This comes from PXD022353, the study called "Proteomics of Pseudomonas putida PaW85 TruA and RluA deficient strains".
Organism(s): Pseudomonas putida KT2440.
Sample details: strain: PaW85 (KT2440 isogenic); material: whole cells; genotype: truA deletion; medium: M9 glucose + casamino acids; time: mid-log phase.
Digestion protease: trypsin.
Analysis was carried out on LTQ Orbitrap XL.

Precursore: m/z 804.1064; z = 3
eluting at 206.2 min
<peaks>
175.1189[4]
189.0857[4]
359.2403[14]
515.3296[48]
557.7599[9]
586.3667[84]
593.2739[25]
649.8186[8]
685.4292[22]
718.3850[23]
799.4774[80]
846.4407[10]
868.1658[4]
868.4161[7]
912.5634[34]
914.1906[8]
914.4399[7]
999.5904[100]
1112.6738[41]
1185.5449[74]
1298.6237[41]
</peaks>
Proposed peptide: SEADRLGVNDGALLSLNVAGVALR (90%)
Formula: C102H176N32O35 | Intensity explained: 91% | Cleavages seen: 11 of 23 | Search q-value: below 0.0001 | Observed mass: 2409.297 Da
Interpreted peaks:
- y1, 175.1189
- a2, 189.0857
- y3, 359.2403
- y5, 515.3296
- b11++, 557.7599
- y6, 586.3667
- b12++, 593.2739
- b13++, 649.8186
- y7, 685.4292
- y8, 799.4774
- y9, 912.5634
- y10, 999.5904
- y11, 1112.6738
- b12, 1185.5449
- b13, 1298.6237